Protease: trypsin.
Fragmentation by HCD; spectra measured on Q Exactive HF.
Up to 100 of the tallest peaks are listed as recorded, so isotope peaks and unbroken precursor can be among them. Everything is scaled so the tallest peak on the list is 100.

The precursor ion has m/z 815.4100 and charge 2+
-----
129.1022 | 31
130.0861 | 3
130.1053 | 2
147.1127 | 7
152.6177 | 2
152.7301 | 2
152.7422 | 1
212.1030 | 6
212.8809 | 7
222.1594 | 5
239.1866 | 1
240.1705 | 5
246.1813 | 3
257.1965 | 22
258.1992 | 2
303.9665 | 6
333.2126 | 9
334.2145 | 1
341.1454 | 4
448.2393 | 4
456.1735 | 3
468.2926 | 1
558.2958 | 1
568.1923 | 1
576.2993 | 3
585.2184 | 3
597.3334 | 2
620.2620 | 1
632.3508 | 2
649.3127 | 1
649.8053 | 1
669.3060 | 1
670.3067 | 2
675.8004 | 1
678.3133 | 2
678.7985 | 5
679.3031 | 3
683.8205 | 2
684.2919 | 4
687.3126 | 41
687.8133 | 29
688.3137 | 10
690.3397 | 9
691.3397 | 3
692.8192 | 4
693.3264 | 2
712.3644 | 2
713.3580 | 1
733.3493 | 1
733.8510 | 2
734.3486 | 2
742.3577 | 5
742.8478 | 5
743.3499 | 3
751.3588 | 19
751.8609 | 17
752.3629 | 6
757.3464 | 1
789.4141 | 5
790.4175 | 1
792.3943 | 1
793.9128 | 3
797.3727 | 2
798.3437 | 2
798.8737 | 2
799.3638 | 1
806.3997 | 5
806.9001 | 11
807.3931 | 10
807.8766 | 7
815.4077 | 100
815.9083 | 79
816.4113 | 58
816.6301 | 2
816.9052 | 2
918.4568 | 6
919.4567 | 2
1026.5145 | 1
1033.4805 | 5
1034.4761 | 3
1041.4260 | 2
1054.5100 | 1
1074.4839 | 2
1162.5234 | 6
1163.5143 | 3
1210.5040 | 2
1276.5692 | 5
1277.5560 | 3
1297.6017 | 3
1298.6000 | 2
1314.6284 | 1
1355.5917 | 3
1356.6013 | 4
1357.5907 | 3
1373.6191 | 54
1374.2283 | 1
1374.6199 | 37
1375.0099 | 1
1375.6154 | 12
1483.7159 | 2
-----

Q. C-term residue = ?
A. Lysine (K)

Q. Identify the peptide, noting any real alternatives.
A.
1. KKPNEDEVNQDSVK, near certain

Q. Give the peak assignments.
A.
y1-H2O 129.1022
y1-NH3 130.0861
y1-H2O isotope 130.1053
y1 147.1127
int. PN 212.1030
b2-H2O 239.1866
b2-NH3 240.1705
y2 246.1813
b2 257.1965
b2 isotope 258.1992
y3 333.2126
y3 isotope 334.2145
int. PNE 341.1454
y4 448.2393
int. PNED 456.1735
b4 468.2926
y5-H2O 558.2958
y5 576.2993
int. PNEDE 585.2184
b5 597.3334
b11++ 649.3127
y12-H2O++ 678.3133
y12-NH3++ 678.7985
y12-NH3++ isotope 679.3031
b12-H2O++ 683.8205
y12++ 687.3126
y12++ isotope 687.8133
y12++ 2nd isotope 688.3137
y6 690.3397
y6 isotope 691.3397
b12++ 692.8192
b12++ isotope 693.3264
b6 712.3644
b13-H2O++ 733.3493
b13-NH3++ 733.8510
b13-NH3++ isotope 734.3486
b13++ 742.3577
y13-NH3++ 742.8478
y13-NH3++ isotope 743.3499
y13++ 751.3588
y13++ isotope 751.8609
y13++ 2nd isotope 752.3629
y7 789.4141
y7 isotope 790.4175
parent-H2O++ 806.3997
parent-NH3++ 806.9001
parent++ 815.4077
parent++ isotope 815.9083
parent++ 2nd isotope 816.4113
y8 918.4568
y8 isotope 919.4567
a9 1026.5145
y9 1033.4805
y9 isotope 1034.4761
b9 1054.5100
y10 1162.5234
y11 1276.5692
b11 1297.6017
b11 isotope 1298.6000
y12-H2O 1355.5917
y12-NH3 1356.6013
y12 1373.6191
y12 isotope 1374.6199
y12 2nd isotope 1375.6154
b13 1483.7159

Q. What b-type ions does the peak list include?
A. b2, b4, b5, b6, b9, b11, b12 and b13.

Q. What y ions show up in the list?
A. y1, y2, y3, y4, y5, y6, y7, y8, y9, y10, y11, y12 and y13.